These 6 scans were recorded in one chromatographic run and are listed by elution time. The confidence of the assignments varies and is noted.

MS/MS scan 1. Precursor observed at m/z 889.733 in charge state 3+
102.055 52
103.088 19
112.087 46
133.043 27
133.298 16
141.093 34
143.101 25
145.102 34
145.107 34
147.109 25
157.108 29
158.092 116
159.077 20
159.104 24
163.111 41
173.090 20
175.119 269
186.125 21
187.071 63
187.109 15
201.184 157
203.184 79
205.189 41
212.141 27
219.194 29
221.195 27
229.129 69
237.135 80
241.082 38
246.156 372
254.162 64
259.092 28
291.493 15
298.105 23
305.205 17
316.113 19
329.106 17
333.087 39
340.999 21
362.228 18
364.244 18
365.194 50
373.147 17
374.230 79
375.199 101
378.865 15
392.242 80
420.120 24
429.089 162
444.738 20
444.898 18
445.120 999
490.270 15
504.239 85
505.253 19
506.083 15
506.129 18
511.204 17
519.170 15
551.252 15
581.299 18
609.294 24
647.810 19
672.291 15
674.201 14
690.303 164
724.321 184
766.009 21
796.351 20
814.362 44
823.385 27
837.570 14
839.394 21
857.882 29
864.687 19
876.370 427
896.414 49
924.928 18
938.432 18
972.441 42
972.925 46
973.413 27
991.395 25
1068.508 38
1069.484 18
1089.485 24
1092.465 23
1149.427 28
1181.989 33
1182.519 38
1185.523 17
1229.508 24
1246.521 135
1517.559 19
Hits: no confident match

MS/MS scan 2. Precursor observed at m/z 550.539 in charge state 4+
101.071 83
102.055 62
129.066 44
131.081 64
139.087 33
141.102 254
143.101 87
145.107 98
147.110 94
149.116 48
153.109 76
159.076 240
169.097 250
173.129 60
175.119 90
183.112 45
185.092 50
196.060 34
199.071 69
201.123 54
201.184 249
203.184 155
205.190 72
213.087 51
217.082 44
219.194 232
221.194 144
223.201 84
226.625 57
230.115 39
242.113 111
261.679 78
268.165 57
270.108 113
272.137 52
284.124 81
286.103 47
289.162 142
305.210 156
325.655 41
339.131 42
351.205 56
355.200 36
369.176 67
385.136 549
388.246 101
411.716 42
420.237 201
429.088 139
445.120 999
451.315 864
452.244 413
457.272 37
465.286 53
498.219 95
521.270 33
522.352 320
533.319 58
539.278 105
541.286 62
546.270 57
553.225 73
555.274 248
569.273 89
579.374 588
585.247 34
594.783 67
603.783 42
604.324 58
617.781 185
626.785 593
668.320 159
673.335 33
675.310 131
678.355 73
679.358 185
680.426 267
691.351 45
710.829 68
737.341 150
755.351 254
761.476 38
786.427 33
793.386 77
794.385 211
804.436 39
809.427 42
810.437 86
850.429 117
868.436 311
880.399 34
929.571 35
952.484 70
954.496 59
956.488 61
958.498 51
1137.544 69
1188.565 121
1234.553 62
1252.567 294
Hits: unassigned

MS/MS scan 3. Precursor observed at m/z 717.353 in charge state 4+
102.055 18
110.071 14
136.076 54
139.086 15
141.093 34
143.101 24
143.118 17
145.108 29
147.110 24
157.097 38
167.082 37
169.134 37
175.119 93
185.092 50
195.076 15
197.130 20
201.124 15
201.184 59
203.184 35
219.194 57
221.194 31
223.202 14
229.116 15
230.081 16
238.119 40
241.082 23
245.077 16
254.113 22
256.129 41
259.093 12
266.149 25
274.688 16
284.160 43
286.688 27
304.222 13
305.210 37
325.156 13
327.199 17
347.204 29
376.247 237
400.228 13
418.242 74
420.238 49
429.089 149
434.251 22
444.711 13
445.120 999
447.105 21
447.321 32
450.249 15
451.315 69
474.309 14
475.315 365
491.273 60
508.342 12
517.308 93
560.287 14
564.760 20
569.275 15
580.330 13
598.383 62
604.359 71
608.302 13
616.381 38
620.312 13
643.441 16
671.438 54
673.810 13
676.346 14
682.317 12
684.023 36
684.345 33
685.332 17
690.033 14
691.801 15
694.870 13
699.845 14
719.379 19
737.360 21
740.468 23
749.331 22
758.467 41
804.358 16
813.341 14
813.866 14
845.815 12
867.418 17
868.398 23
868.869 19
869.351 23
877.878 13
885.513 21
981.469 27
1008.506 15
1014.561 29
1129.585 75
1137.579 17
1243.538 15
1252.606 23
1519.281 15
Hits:
1) [iTRAQ8plex]-AVPVSPSAVEEDEDEDGHT[Dehydrated]VVATAR (0.40)
2) [iTRAQ8plex]-AVPVSPSAVEEDEDED[Dehydrated]GHTVVATAR (0.40)
3) none of these (0.20)
The site of the modification is ambiguous.
Assigned peaks (first sequence): 102.055 = imm E | 110.071 = imm H | 175.119 = y1 | 238.119 = PSA-H2O internal | 256.129 = PSA internal | 266.149 = PVS-H2O internal | 284.160 = PVS internal | 305.210 = intact tag | 347.204 = y3 | 376.247 = b1 | 400.228 = y4-H2O | 418.242 = y4 | 447.321 = a2 | 475.315 = b2 | 517.308 = y5 | 560.287 = y11-H2O++ | 569.275 = y11++ | 598.383 = y6-H2O | 616.381 = y6 | 643.441 = a4 | 671.438 = b4 | 682.317 = y13-H2O++ | 740.468 = b5-H2O | 758.467 = b5 | 804.358 = y15-H2O++ | 813.341 = y15++ | 868.869 = y16-H2O++ | 869.351 = y16-NH3++ | 877.878 = y16++ | 1008.506 = y10 | 1137.579 = y11 | 1252.606 = y12

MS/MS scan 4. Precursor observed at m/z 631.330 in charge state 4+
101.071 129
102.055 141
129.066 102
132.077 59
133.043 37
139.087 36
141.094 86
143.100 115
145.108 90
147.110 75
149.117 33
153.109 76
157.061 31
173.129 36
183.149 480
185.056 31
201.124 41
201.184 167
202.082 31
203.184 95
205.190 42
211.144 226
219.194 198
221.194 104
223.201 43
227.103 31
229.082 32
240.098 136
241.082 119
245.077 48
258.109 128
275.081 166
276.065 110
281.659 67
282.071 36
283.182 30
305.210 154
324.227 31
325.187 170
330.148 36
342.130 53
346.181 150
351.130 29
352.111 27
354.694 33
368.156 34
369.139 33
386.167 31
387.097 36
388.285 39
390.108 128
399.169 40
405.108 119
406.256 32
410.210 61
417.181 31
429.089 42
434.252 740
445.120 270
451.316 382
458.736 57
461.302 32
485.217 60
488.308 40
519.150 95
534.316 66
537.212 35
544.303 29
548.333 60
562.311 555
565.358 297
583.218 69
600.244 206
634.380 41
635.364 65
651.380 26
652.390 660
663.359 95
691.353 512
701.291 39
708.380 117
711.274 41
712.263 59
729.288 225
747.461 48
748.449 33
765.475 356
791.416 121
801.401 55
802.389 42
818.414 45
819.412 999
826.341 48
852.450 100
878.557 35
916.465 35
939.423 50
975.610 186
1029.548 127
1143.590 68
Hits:
1) [iTRAQ8plex]-EQEQPLNC[Carbamidomethyl]DEPILSNK[iTRAQ8plex] (0.99)
Mods: an iTRAQ 8-plex tag on the N-terminus, carbamidomethylation on C8 and an iTRAQ 8-plex tag on K16; Calculated mass: 2521.2944 Da; Protein: Phosphatidylethanolamine-binding protein 1 (Pebp1, P31044)
Assigned peaks: 101.071 = imm Q | 102.055 = imm E | 133.043 = imm C(cam) | 173.129 = LS-CO internal | 183.149 = PL-CO internal | 201.124 = LS internal | 202.082 = SN internal | 211.144 = PL internal | 227.103 = EP internal | 240.098 = QE-H2O internal | 245.077 = DE internal | 258.109 = QE internal | 275.081 = NC[Carbamidomethyl] internal | 276.065 = C[Carbamidomethyl]D internal | 283.182 = y2++ | 305.210 = intact tag | 324.227 = PIL internal | 325.187 = PLN internal | 342.130 = DEP internal | 368.156 = QEQ-H2O internal | 386.167 = QEQ internal | 387.097 = C[Carbamidomethyl]DE-H2O internal | 390.108 = NC[Carbamidomethyl]D internal | 405.108 = C[Carbamidomethyl]DE internal | 406.256 = a1 | 434.252 = b1 | 451.316 = y1 | 458.736 = y13++++ | 485.217 = PLNC[Carbamidomethyl] internal | 488.308 = y6++ | 519.150 = NC[Carbamidomethyl]DE internal | 534.316 = a2 | 544.303 = b2-H2O | 548.333 = y2-NH3 | 562.311 = b2 | 565.358 = y2 | 600.244 = PLNC[Carbamidomethyl]D internal | 634.380 = y3-H2O | 635.364 = y3-NH3 | 652.390 = y3 | 663.359 = a3 | 691.353 = b3 | 729.288 = PLNC[Carbamidomethyl]DE internal | 747.461 = y4-H2O | 748.449 = y4-NH3 | 765.475 = y4 | 791.416 = a4 | 801.401 = b4-H2O | 802.389 = b4-NH3 | 819.412 = b4 | 852.450 = y12++ | 878.557 = y5 | 916.465 = b5 | 975.610 = y6 | 1029.548 = b6 | 1143.590 = b7

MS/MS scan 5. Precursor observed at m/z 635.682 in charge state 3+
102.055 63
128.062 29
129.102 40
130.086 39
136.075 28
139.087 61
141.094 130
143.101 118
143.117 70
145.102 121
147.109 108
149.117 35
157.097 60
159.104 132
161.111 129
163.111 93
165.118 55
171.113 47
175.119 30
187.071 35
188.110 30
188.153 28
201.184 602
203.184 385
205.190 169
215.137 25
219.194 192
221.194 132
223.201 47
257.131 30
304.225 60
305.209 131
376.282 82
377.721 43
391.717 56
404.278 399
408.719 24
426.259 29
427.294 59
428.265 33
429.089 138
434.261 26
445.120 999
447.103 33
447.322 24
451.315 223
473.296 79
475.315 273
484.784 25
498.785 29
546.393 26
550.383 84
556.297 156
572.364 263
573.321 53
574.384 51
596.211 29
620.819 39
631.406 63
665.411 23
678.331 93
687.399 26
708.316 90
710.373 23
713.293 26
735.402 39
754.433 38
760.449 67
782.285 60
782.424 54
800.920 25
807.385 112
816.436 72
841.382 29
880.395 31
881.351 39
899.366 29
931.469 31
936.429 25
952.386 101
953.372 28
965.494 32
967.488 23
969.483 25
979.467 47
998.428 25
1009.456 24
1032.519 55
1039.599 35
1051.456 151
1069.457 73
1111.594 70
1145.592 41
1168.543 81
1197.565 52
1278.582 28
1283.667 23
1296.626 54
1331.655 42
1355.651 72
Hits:
1) [iTRAQ8plex]-VAVGELTDEDVK[iTRAQ8plex], carrying a sodium ion in place of a proton (+21.982 Da) at an undetermined site (0.90)
Assigned peaks: 102.055 = imm E | 305.209 = intact tag | 376.282 = a1 | 404.278 = b1 | 447.322 = a2 | 451.315 = y1 | 475.315 = b2 | 546.393 = a3 | 550.383 = y2 | 574.384 = b3 | 631.406 = b4 | 665.411 = y3 | 760.449 = b5 | 931.469 = y5 | 1032.519 = y6 | 1111.594 = b8 | 1145.592 = y7 | 1331.655 = y9 | 1355.651 = b10

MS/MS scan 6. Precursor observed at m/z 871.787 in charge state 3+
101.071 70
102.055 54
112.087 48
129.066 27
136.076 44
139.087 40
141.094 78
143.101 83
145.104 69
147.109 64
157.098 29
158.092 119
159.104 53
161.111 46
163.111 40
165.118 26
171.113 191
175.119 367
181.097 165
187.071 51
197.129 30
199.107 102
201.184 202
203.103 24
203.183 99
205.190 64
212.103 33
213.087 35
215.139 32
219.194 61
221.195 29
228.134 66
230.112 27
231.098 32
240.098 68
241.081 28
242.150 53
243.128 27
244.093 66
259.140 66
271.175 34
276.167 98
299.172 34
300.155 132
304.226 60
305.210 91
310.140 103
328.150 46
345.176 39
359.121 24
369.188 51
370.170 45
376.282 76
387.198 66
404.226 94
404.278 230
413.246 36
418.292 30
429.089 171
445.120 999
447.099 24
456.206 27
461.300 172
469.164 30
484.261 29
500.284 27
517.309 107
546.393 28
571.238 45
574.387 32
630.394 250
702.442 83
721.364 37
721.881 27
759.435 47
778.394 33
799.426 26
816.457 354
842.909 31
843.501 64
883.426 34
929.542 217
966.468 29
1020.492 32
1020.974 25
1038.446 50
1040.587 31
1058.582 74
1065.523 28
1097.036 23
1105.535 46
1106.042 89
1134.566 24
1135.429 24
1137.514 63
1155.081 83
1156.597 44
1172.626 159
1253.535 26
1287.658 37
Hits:
1) [iTRAQ8plex]-VGIGAFPTEQDNEIGELLQTR plus a sodium ion in place of a proton (+21.982 Da), site not determined (0.90)
Protein: Adenylosuccinate synthetase isozyme 2 (Adss2, A6JGD7)
Assigned peaks: 101.071 = imm Q | 102.055 = imm E | 112.087 = imm R-NH3 | 158.092 = y1-NH3 | 175.119 = y1 | 228.134 = GIG internal | 242.150 = IGA internal | 259.140 = y2-NH3 | 276.167 = y2 | 299.172 = GIGA internal | 300.155 = EIG internal | 305.210 = intact tag | 359.121 = DNE internal | 376.282 = a1 | 387.198 = y3-NH3 | 404.226 = y3 | 404.278 = b1 | 413.246 = IGEL internal | 461.300 = b2 | 500.284 = y4-NH3 | 517.309 = y4 | 546.393 = a3 | 574.387 = b3 | 630.394 = y5 | 702.442 = b5 | 759.435 = y6 | 799.426 = y7-NH3 | 816.457 = y7 | 929.542 = y8 | 1020.492 = y18++ | 1058.582 = y9 | 1097.036 = y20-NH3++ | 1105.535 = y20++ | 1106.042 = y20++ isotope | 1172.626 = y10 | 1287.658 = y11

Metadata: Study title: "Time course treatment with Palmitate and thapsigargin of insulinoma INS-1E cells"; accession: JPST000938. Sample source (organism): Rattus rattus. Sample conditions: material: INS-1E insulinoma cells; strain: INS-1E. Digested with trypsin. Spectra were acquired by HCD fragmentation; the instrument was LTQ Orbitrap Velos.